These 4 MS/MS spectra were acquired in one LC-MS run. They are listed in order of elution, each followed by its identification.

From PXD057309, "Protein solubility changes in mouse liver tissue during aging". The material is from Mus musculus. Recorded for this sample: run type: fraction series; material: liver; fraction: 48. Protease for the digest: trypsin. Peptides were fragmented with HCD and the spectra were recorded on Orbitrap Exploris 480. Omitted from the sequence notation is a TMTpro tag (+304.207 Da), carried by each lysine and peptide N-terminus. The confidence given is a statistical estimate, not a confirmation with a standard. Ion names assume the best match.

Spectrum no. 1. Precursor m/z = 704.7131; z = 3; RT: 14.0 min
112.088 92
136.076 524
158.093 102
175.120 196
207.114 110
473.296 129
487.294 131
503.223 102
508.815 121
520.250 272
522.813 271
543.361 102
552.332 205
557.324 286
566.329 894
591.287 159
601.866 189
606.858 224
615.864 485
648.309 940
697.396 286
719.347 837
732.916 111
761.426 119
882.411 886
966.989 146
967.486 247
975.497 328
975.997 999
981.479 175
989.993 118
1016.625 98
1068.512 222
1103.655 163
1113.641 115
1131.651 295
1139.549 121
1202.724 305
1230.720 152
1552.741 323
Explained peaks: y1+ 175.120, y6+ 520.250, y7+ 591.287, y8+ 648.309, y9+ 719.347, y10+ 882.411, y11+ 981.479, y12+ 1068.512, y13+ 1139.549, y18+ 1552.741, b7++ 487.294, b8++ 522.813, b9+ 1131.651, b9++ 566.329, b10+ 1230.720, b10++ 615.864, b11++ 697.396, b12++ 732.916, b13++ 761.426, y1-NH3+ 158.093, y6-NH3+ 503.223, b2-NH3+ 543.361, b9-H2O+ 1113.641, b9-H2O++ 557.324, b10-H2O++ 606.858, a9+ 1103.655, a10+ 1202.724, Imm-R-NH3 112.088, Imm-Y 136.076
Top candidate: VRPASSAASVYAGAGGSGSR [very strong]
Modified residues: only the fixed ones | Chemical formula: C82[13C]7H147N27[15N]2O30 | Error: +6.2 ppm | Intensity explained: 77%

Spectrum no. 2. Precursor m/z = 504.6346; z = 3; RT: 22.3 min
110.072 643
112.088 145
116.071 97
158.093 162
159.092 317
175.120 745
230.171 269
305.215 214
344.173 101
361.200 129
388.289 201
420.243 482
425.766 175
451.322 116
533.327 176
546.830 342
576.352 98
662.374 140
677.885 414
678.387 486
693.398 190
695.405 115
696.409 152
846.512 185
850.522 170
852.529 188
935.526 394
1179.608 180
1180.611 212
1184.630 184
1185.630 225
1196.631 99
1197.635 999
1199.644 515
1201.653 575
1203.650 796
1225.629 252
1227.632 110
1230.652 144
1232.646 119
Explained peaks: y1+ 175.120, y2+ 361.200, y4+ 850.522, y4++ 425.766, y6++ 546.830, b1+ 420.243, b2+ 533.327, b3+ 662.374, b5++ 576.352, y1-NH3+ 158.093, y2-NH3+ 344.173, Imm-R-NH3 112.088, Imm-W 159.092, whole tag 305.215
Top candidate: DLEGKWR [very strong]
Modified residues: only the fixed ones | Chemical formula: C56[13C]14H112N14[15N]4O18 | Error: +4.4 ppm | Intensity explained: 30%

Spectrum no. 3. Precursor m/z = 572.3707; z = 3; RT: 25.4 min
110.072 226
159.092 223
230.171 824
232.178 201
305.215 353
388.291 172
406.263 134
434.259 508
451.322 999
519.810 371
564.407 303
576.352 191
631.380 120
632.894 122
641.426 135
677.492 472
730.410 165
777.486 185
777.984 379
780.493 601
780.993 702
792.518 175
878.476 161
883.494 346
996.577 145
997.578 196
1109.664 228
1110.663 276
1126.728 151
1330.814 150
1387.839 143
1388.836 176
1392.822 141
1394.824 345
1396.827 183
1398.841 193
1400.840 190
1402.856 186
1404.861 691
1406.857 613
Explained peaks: y1+ 451.322, y2+ 564.407, y3+ 677.492, y4+ 792.518, y6++ 641.426, b1+ 434.259, b4++ 519.810, b5++ 576.352, b6++ 632.894, a1+ 406.263, whole tag 305.215
Top candidate: EGKDLIK [very strong]
Modified residues: only the fixed ones | Chemical formula: C59[13C]21H138N12[15N]6O21 | Error: +5.4 ppm | Intensity explained: 31%

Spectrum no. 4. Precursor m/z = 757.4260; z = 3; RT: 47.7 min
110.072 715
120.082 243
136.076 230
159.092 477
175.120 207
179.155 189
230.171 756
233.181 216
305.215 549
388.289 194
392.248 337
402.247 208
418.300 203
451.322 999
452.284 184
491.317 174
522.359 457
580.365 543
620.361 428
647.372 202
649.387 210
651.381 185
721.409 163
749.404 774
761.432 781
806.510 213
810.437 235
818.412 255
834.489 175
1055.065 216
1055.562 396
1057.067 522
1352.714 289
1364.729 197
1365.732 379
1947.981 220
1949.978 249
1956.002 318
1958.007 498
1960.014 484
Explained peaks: y1+ 451.322, y2+ 522.359, y5+ 806.510, y10++ 761.432, b1+ 392.248, b2+ 491.317, b3+ 620.361, b4+ 749.404, b11++ 818.412, a4+ 721.409, Imm-F 120.082, Imm-W 159.092, whole tag 305.215
Top candidate: SVEEPREFWGNIAK [strong]
Modified residues: only the fixed ones | Chemical formula: C91[13C]14H162N22[15N]4O29 | Error: +9.2 ppm | Intensity explained: 41%